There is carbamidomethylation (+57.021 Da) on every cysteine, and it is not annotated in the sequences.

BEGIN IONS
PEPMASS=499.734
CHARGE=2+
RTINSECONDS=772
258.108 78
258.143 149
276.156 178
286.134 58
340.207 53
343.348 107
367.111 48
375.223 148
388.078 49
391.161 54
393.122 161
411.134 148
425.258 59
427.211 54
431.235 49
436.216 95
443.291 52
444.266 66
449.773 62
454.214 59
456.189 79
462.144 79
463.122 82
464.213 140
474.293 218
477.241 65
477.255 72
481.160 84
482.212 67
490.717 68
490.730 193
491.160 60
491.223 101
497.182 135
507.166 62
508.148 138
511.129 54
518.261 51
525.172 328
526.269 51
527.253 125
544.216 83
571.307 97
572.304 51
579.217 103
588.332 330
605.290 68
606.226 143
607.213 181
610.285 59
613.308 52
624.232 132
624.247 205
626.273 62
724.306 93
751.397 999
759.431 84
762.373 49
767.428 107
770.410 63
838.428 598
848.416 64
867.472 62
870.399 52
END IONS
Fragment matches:
ion	m/z
y2-H2O	258.143
y2	276.156
y3	375.223
b3-H2O	393.122
b3	411.134
internal SYNV	464.213
y4	474.293
parent-H2O 2+	490.730
parent-NH3 2+	491.223
a4	497.182
b4-H2O	507.166
b4-NH3	508.148
b4	525.172
y5-NH3	571.307
y5	588.332
b5-H2O	606.226
b5-NH3	607.213
b5	624.247
y6	751.397
y7	838.428
Assignment: CSYNVVEK
Estimated confidence: 0.99
Mods: only the fixed ones; Molecular formula: C42H67N11O15S; Bonds covered: 6 of 7; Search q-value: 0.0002; From protein: F-box only protein 30 (FBXO30, Q8TB52); Protein positions: 707-714; Organism: Homo sapiens; Precursor neutral mass: 997.453 Da

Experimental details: Taxonomy: Homo sapiens. Conditions of this sample: strain: NCI-H295R; treatment: control IgG pull-down; extract: immunoprecipitation. enzyme=trypsin. Instrument | Bruker Daltonics timsTOF series.